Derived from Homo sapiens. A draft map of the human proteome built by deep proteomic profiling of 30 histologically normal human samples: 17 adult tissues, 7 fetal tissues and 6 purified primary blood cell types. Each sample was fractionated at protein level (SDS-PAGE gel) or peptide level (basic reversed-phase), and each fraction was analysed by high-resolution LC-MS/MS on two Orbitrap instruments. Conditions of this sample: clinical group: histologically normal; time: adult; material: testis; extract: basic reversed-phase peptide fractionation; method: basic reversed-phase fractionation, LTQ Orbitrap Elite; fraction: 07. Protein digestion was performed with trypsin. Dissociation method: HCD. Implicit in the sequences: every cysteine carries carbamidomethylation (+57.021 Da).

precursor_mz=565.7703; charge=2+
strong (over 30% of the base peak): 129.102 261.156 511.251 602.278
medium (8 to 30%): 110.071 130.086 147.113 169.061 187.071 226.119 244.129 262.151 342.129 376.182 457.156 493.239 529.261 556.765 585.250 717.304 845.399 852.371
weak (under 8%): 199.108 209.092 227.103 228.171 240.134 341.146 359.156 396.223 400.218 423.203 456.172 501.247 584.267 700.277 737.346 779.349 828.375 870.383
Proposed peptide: EGVKDPEDNK 0.99
Monoisotopic mass: 1129.5251 Da
Matched intensity: 89%
From protein: Intermembrane lipid transfer protein VPS13A (VPS13A, Q96RL7)
Residues: 419-428
Organism: Homo sapiens
Order not shown by the fragments: P6-E7
Annotation: 129.102: y1-H2O, 130.086: y1-NH3, 147.113: y1, 169.061: b2-H2O, 187.071: b2, 199.108: PE-CO internal, 209.092: PE-H2O internal, 227.103: PE internal, 228.171: VK internal, 244.129: y2-NH3, 261.156: y2, 342.129: DPE internal, 359.156: y6²⁺, 376.182: y3, 396.223: b4-H2O, 400.218: GVKD internal, 423.203: y7²⁺, 456.172: PEDN internal, 457.156: DPED internal, 501.247: y9²⁺, 511.251: b5-H2O, 529.261: b5, 556.765: prec-H2O²⁺, 584.267: y5-H2O, 585.250: y5-NH3, 602.278: y5, 700.277: y6-NH3, 717.304: y6, 737.346: b7-H2O, 828.375: y7-NH3, 845.399: y7, 852.371: b8-H2O, 870.383: b8